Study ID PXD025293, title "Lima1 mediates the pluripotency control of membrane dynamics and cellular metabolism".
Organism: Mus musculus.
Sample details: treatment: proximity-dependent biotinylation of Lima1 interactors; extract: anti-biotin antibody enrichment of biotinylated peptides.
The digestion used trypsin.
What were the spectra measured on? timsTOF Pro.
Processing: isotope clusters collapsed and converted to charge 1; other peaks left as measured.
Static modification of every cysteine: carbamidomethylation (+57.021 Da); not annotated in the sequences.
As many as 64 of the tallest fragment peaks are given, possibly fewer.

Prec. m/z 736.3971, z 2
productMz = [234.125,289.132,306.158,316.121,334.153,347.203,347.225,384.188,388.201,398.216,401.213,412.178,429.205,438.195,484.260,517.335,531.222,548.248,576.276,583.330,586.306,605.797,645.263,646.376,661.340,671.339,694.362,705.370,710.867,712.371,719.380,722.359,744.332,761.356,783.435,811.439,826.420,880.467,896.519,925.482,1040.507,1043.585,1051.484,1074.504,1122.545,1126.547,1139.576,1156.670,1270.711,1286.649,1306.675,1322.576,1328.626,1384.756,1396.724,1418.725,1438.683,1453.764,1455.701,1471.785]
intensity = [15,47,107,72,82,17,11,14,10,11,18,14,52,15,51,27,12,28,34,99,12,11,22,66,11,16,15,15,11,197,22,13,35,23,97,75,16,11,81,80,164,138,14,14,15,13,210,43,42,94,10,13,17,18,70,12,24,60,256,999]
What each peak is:
347.225 → y3 +TVK
517.335 → y5 +GL
646.376 → y6 +E
783.435 → y7 +H
896.519 → y8 +L
1043.585 → y9 +F
1156.670 → y10 +I
1270.711 → y11 +N
1384.756 → y12 +N
316.121 → b3 +SNN
429.205 → b4 +I
576.276 → b5 +F
826.420 → b7 +LH
412.178 → b4-NH3
401.213 → a4
1471.785 → parent
First choice: SNNIFLHEGLTVK (prob. 0.99)
Calculated mass: 1470.7831 Da; Explained intensity: 46%; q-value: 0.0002; Neutral mass: 1470.780 Da; Residues whose order the peaks leave open: G9-L10, T11-K13